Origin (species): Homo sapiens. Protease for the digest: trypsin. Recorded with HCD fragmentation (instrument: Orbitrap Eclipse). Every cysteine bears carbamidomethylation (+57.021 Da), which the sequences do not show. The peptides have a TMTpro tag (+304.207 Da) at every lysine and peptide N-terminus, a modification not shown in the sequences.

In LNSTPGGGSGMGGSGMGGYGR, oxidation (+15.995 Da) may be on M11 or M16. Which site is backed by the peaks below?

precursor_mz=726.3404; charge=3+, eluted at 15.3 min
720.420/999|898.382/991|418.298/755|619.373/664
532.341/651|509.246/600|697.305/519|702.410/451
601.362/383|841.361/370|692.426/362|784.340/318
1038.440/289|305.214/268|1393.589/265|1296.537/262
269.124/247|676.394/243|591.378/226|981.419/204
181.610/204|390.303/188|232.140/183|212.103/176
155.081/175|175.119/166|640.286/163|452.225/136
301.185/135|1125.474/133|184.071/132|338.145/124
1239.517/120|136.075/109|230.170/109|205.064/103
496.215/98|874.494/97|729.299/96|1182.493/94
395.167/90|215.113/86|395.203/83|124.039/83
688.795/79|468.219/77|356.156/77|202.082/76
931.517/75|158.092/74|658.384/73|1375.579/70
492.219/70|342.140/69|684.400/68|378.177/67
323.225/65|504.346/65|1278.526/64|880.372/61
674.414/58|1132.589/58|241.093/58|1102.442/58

The modification resides on M11; written in full, LNSTPGGGSGM(+15.99)GGSGMGGYGR. M11 fits y7 at 697.305, y9 at 841.361 and y10 at 898.382; the alternative, M16, fails to.

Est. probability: 99%
Labelled peaks:
b4: 720.420
y10: 898.382
b1: 418.298
b3: 619.373
b2: 532.341
y5: 509.246
y7: 697.305
b4-18: 702.410
b3-18: 601.362
y9: 841.361
a4: 692.426
y8: 784.340
y12-64: 1038.440
cleaved tag: 305.214
y17-64: 1393.589
y16-64: 1296.537
internal-PGGG: 269.124
a3: 591.378
y11-64: 981.419
a1: 390.303
y2: 232.140
internal-PGG: 212.103
internal-PG: 155.081
y1: 175.119
y6: 640.286
y4: 452.225
y13-64: 1125.474
internal-NS-18: 184.071
y15-64: 1239.517
immonium Y: 136.075
internal-GM(+15.99): 205.064
b6: 874.494
y17^2: 729.299
y14-64: 1182.493
y2-17: 215.113
y3: 395.203
internal-PGGGS: 356.156
internal-NS: 202.082
b7: 931.517
y1-17: 158.092
y5-17: 492.219
y3-17: 378.177
a2: 504.346
b10: 1132.589
y12: 1102.442